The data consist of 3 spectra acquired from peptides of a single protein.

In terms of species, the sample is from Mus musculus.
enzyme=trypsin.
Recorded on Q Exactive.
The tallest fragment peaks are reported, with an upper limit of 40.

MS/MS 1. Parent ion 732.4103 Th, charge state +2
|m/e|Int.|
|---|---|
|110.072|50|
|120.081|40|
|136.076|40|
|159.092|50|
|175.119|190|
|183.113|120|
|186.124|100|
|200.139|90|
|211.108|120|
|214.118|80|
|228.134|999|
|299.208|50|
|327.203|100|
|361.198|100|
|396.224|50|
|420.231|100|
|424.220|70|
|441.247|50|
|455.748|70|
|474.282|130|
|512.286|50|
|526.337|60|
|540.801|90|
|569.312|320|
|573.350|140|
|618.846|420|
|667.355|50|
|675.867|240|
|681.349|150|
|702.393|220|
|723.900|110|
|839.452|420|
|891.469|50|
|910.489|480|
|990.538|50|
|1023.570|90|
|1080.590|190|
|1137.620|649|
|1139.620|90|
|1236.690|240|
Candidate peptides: {"LNVGGLAHEVLWR": "high, 99%"}
Assigned peaks:
175.119  y1 +R
361.198  y2 +W
474.282  y3 +L
573.350  y4 +V
702.393  y5 +E
839.452  y6 +H
420.231  y6 2+
910.489  y7 +A
455.748  y7 2+
1023.570  y8 +L
512.286  y8 2+
1080.590  y9 +G
540.801  y9 2+
1137.620  y10 +G
569.312  y10 2+
1236.690  y11 +V
618.846  y11 2+
675.867  y12 2+ +N
228.134  b2 +LN
327.203  b3 +V
441.247  b5 +GG
891.469  b9
990.538  b10 +V
667.355  y12-NH3 2+
211.108  b2-NH3
424.220  b5-NH3
200.139  a2
299.208  a3
723.900  precursor-NH3 2+
186.124  internal NV-CO
214.118  internal NV
110.072  Imm-H
159.092  Imm-W

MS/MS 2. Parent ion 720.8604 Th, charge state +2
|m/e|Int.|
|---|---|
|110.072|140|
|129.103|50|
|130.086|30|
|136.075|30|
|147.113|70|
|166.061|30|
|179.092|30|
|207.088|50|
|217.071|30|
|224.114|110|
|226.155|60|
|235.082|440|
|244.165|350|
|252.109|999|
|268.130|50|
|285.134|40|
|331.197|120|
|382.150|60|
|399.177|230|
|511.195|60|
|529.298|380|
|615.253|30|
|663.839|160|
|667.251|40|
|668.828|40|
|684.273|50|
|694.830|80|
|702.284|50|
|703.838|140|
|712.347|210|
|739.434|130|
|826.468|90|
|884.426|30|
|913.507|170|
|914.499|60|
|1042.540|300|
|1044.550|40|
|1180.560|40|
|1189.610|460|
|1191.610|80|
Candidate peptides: {"NHFESSPLPTSPK": "high, 99%"}
Assigned peaks:
147.113  y1 +K
244.165  y2 +P
331.197  y3 +S
529.298  y5 +PT
739.434  y7 +PL
826.468  y8 +S
913.507  y9 +S
1042.540  y10 +E
1189.610  y11 +F
663.839  y12 2+ +H
252.109  b2 +NH
399.177  b3 +F
615.253  b5 +ES
702.284  b6 +S
129.103  y1-H2O
130.086  y1-NH3
226.155  y2-H2O
235.082  b2-NH3
382.150  b3-NH3
511.195  b4-NH3
684.273  b6-H2O
224.114  a2
712.347  precursor-NH3 2+
285.134  internal HF
110.072  Imm-H

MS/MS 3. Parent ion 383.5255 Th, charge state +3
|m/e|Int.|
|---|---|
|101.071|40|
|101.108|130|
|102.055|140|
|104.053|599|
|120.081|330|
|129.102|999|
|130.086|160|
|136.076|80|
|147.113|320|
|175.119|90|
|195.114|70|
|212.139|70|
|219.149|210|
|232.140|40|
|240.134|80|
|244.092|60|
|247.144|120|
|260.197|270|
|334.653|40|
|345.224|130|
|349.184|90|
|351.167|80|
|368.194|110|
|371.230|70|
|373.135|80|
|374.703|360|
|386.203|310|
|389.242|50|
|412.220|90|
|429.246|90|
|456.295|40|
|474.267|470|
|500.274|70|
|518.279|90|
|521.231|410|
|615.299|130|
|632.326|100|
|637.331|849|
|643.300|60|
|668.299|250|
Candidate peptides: {"KEQMNEELK": "high, 99%"}
Assigned peaks:
147.113  y1 +K
260.197  y2 +L
389.242  y3 +E
518.279  y4 +E
632.326  y5 +N
386.203  b3 +KEQ
129.102  y1-H2O
130.086  y1-NH3
371.230  y3-H2O
500.274  y4-H2O
615.299  y5-NH3
240.134  b2-H2O
368.194  b3-H2O
101.108  a1
373.135  internal NEE
101.071  Imm-Q
102.055  Imm-E
104.053  Imm-M

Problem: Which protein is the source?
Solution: Potassium voltage-gated channel subfamily B member 1 (Kcnb1, Q03717).

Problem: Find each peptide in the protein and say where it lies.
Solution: LNVGGLAHEVLWR (35-47), KEQMNEELK (141-149), NHFESSPLPTSPK (794-806).

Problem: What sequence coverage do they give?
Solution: Out of 857 residues, 35; that is 4%.